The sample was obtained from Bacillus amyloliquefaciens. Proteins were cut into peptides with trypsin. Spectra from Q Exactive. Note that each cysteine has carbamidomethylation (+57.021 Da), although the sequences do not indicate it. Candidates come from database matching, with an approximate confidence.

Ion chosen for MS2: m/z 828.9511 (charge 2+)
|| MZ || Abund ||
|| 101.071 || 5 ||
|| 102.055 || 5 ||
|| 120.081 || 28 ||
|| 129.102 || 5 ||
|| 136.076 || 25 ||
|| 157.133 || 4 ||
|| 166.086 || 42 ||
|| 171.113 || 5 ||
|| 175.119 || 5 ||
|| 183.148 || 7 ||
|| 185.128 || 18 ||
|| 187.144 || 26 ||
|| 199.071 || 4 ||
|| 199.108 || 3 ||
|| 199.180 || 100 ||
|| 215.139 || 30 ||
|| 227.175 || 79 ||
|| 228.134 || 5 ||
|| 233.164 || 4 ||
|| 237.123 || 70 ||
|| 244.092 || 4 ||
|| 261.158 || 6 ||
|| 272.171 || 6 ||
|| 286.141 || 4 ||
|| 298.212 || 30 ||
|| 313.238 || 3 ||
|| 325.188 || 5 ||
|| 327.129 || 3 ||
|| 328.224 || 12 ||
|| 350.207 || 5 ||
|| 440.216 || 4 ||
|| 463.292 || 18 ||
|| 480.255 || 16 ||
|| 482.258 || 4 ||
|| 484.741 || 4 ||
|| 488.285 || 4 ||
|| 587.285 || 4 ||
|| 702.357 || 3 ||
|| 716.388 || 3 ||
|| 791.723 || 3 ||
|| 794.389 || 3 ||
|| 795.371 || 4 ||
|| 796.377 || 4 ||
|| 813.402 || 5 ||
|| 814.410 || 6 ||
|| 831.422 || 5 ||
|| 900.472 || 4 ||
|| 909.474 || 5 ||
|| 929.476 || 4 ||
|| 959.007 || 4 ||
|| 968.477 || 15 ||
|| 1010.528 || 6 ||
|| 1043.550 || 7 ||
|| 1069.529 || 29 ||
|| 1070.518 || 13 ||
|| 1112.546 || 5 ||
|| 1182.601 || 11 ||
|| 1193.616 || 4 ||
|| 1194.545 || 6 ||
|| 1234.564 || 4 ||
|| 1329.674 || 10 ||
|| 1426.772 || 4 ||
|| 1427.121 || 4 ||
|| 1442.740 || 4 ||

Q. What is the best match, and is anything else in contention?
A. TIIFITHDLDEALR, probability 99%

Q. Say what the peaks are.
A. y1 +R at 175.119 | y4 +EAL at 488.285 | y6 +LD at 716.388 | y7 +D at 831.422 | y8 +H at 968.477 | y8++ at 484.741 | y9 +T at 1069.529 | y10 +I at 1182.601 | y11 +F at 1329.674 | y12 +I at 1442.740 | b2 +TI at 215.139 | b3 +I at 328.224 | y7-H2O at 813.402 | y7-NH3 at 814.410 | a2 at 187.144 | imm. E at 102.055 | imm. F at 120.081

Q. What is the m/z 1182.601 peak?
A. The m/z 1182.601 peak is y10, meaning the last 10 residues (ITHDLDEALR), charge 1+.

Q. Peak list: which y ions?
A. y1, y4, y6, y7, y8, y9, y10, y11 and y12.

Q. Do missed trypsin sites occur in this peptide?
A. Missed sites: 0.

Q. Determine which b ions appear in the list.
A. b2 and b3.